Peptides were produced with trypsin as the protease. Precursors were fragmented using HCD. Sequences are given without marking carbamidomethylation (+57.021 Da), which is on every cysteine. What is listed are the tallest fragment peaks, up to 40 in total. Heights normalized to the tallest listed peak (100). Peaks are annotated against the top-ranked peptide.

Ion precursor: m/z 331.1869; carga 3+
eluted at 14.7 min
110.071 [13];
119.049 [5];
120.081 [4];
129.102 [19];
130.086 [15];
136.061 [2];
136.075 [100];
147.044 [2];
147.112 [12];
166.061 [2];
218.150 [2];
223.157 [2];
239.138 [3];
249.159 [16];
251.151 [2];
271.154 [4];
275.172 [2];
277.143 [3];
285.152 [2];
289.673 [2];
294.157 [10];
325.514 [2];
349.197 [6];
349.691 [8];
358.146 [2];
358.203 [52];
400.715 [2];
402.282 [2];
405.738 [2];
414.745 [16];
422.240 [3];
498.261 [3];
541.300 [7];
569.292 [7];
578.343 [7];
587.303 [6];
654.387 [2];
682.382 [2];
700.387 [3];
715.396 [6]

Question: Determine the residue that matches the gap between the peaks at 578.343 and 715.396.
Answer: It works out to 137.053, which fits histidine (H) (residue mass 137.059).

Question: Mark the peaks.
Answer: 110.071: H immonium | 120.081: F immonium | 129.102: y1-H2O | 130.086: y1-NH3 | 136.075: Y immonium | 147.112: y1 | 218.150: y2 | 223.157: int(LH-CO) | 239.138: y6^3+ | 249.159: a2 | 251.151: int(LH) | 275.172: y3 | 277.143: b4-NH3^2+ | 289.673: y5^2+ | 325.514: precursor-NH3^3+ | 349.691: y6-NH3^2+ | 358.203: y6^2+ | 414.745: y7^2+ | 422.240: y4 | 578.343: y5 | 715.396: y6

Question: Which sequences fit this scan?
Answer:
#1 YLHRFGAK (prob. 99%)